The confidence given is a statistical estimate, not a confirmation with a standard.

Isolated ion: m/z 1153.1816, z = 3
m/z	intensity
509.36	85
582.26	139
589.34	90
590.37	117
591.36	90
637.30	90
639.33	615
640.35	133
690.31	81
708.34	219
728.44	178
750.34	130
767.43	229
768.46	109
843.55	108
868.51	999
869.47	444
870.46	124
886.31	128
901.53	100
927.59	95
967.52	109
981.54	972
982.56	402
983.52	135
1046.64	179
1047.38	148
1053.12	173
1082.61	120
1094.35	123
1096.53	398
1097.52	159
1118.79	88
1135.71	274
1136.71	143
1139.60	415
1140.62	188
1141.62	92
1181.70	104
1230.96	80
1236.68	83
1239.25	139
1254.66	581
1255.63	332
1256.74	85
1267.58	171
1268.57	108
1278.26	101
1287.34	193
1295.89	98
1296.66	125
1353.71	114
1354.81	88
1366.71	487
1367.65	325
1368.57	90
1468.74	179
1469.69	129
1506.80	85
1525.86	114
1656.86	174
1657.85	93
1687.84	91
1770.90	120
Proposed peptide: NHQEQAC(cam)LN(deam)GNVGTYNSTDVDGTITQGGYSQK (0.75); alternatively N(deam)HQEQAC(cam)LNGNVGTYNSTDVDGTITQGGYSQK (0.05); alternatively NHQEQAC(cam)LNGN(deam)VGTYNSTDVDGTITQGGYSQK (0.05)
These differ only in where the modification sits.
Species: Cutibacterium granulosum
Measured neutral mass: 3456.523 Da
Annotation (first sequence):
509.36	85	b4
582.26	139	y5
589.34	90	none
590.37	117	none
591.36	90	none
637.30	90	b5
639.33	615	y6
640.35	133	y6 13C
690.31	81	b6-H2O
708.34	219	b6
728.44	178	none
750.34	130	none
767.43	229	y7
768.46	109	y7 13C
843.55	108	none
868.51	999	y8
869.47	444	y8 13C
870.46	124	none
886.31	128	y17²⁺
901.53	100	b16²⁺
927.59	95	none
967.52	109	y18²⁺
981.54	972	y9
982.56	402	y9 13C
983.52	135	none
1046.64	179	y20²⁺
1047.38	148	none
1053.12	173	b19²⁺
1082.61	120	y10
1094.35	123	none
1096.53	398	b9
1097.52	159	b9 13C
1118.79	88	none
1135.71	274	none
1136.71	143	none
1139.60	415	y11
1140.62	188	y11 13C
1141.62	92	none
1181.70	104	y23²⁺
1230.96	80	none
1236.68	83	y12-H2O
1239.25	139	y24²⁺ or b23²⁺
1254.66	581	y12
1255.63	332	y12 13C
1256.74	85	none
1267.58	171	b11
1268.57	108	b11 13C
1278.26	101	none
1287.34	193	none
1295.89	98	y25²⁺ or b24²⁺
1296.66	125	none
1353.71	114	y13
1354.81	88	y13 13C
1366.71	487	b12
1367.65	325	b12 13C
1368.57	90	none
1468.74	179	y14
1469.69	129	y14 13C
1506.80	85	b14-H2O
1525.86	114	none
1656.86	174	y16
1657.85	93	y16 13C
1687.84	91	b15
1770.90	120	y17

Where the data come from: Sample origin: Cutibacterium granulosum DSM 20700. enzyme=trypsin. Instrument: Orbitrap Fusion Lumos, CID. Low-resolution MS/MS; allow 0.5 m/z on fragment masses.